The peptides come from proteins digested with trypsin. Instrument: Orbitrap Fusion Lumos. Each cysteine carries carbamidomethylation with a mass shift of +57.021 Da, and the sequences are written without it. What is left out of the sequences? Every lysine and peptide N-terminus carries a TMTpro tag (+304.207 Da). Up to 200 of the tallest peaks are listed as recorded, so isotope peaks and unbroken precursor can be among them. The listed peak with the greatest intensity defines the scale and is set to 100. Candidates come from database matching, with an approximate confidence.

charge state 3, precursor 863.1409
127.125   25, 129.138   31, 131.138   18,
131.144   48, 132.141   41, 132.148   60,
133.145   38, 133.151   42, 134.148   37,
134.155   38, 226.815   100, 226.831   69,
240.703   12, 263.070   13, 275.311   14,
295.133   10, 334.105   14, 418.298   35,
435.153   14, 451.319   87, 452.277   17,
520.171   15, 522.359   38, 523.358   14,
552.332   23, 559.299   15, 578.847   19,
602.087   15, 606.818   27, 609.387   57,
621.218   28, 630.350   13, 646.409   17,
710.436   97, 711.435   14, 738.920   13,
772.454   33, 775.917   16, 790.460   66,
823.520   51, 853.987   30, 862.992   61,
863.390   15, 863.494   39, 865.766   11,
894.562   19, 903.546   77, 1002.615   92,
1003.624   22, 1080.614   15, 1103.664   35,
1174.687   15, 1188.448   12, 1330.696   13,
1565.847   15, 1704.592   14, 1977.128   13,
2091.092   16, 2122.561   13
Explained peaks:
* 451.319 = y1
* 522.359 = y2
* 609.387 = y3
* 710.436 = y4
* 823.520 = y5
* 894.562 = y6
* 418.298 = b1
* 646.409 = b3
* 790.460 = b5
* 903.546 = b6
* 1002.615 = b7
* 1103.664 = b8
* 772.454 = b5-H2O
* 127.125 = reporter ion
* 129.138 = reporter ion
* 131.138 = reporter ion
* 131.144 = reporter ion
* 132.141 = reporter ion
* 132.148 = reporter ion
* 133.145 = reporter ion
* 133.151 = reporter ion
* 134.148 = reporter ion
* 134.155 = reporter ion
* 523.358 = y2 M+1
* 711.435 = y4 M+1
* 1003.624 = b7 M+1
What it could be:
- ILDGSIVTADMADSAITSAK | 45%
- ILDGSIVTADM[+15.9949]ADAAITSAK | 45%
Measured neutral mass: 2586.401 Da